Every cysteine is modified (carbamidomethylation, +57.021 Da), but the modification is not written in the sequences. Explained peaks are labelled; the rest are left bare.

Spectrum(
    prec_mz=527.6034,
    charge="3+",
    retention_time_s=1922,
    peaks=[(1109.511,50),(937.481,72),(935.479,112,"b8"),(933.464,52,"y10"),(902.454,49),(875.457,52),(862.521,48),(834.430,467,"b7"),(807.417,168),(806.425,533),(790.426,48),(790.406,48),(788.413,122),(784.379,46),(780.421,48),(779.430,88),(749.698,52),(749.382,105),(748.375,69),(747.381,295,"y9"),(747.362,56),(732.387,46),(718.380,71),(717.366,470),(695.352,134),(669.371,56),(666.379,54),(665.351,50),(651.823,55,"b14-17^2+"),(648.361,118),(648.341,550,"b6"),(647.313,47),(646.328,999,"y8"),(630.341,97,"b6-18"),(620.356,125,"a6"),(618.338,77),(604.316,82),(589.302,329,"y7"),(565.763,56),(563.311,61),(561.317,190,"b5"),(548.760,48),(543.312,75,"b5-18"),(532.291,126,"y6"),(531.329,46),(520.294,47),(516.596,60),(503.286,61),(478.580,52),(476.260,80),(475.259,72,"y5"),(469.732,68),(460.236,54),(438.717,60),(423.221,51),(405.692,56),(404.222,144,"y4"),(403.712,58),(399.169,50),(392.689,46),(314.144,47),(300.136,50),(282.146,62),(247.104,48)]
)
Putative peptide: GRVFTSWTGGGAAASR (0.99)
Mods: none
Elemental formula: C68H105N23O21
Error: +1.8 ppm
Matched intensity: 48%
Backbone bonds with an ion: 8 of 15
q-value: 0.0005
Taxon: Achromobacter lyticus
Measured neutral mass: 1579.788 Da

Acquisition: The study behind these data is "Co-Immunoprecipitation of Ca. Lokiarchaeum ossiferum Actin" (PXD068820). The biological material was derived from Candidatus Lokiarchaeum ossiferum. Recorded for this sample: material: formaldehyde-crosslinked cell lysate; treatment: anti-Lokiactin antibody pull-down; extract: immunoprecipitation, on-bead digest. Proteins were subjected to digestion with trypsin. MS/MS acquired on timsTOF HT.